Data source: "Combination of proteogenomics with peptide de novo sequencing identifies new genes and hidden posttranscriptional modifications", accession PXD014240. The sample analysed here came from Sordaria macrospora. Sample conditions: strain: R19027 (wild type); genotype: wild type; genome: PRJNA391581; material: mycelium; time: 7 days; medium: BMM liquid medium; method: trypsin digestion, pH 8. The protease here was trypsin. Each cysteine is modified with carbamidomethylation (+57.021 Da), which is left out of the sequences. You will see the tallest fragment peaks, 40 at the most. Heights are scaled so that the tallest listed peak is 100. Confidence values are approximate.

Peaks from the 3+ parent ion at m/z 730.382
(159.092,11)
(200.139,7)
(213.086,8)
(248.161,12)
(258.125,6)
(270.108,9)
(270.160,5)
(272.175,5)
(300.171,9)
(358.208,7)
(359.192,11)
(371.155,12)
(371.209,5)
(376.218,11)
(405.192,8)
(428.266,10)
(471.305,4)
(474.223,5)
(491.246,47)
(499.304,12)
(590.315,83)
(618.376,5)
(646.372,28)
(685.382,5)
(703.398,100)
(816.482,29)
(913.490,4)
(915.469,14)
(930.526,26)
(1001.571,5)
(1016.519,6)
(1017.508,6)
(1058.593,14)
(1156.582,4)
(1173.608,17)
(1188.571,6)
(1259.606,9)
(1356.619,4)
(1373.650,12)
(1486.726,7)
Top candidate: KIWAFGPDTN[Deamidated]GANLLVDQTK
ID confidence: 98%
Modifications: deamidation on N10
Molecular formula: C99H153N25O31
Share of listed intensity explained: 96%
Bonds covered: 15 of 19
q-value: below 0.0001
Protein's organism: Sordaria macrospora
Observed mass: 2188.124 Da
Peak annotations: y2 248.16, y3 376.22, y4 491.25, y5 590.32, y7 816.48, y8 930.53, y9 1001.57, y10 1058.59, y11 1173.61, b3 428.27, b4 499.30, b5 646.37, b6 703.40, b8 915.47, b9 1016.52, b11 1188.57, b12 1259.61, b13 1373.65, b14 1486.73, y3-H2O 358.21, y3-NH3 359.19, y4-NH3 474.22, y11-NH3 1156.58, b6-H2O 685.38, b13-NH3 1356.62, a4 471.31, a5 618.38, PD internal 213.09, WA internal 258.13, GPD internal 270.11, IW-CO internal 272.18, IW internal 300.17, GPDT internal 371.16, IWA internal 371.21, WAF internal 405.19, Imm-W 159.09